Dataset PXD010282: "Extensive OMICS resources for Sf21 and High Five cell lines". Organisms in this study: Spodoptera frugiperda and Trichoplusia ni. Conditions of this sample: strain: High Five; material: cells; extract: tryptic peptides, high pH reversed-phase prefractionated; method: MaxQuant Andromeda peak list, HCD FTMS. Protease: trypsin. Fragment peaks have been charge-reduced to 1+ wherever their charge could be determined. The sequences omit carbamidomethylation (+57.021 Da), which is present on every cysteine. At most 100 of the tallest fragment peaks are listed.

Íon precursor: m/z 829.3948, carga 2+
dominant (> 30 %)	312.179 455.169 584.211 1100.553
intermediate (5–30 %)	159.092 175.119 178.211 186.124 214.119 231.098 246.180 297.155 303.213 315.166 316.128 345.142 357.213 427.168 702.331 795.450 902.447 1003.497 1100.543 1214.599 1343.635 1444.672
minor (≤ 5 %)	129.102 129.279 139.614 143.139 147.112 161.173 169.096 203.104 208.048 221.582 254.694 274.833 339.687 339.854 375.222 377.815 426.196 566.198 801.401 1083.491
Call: NVTENPTTVQFDHR
ID confidence: 0.90
Modifications: none
Molecular formula: C70H108N22O25
Monoisotopic mass: 1656.7856 Da
Mass error: -6.4 ppm
Backbone bonds with an ion: 10 of 13
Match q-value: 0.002
Order not fixed by the main ion series: N1-V2, Q10-D12
Fragment matches:
| m/z | ion |
|---|---|
| 1100.55 | y9 |
| 312.18 | y2 |
| 1214.60 | y10 |
| 1444.67 | y12 |
| 186.12 | a2 |
| 214.12 | b2 |
| 702.33 | y5 |
| 902.45 | y7 |
| 1343.64 | y11 |
| 231.10 | internal TE |
| 1003.50 | y8 |
| 297.16 | b3-H2O |
| 315.17 | b3 |
| 175.12 | y1 |
| 345.14 | internal TEN |
| 801.40 | y6 |
| 426.20 | b4-H2O |
| 203.10 | internal TT |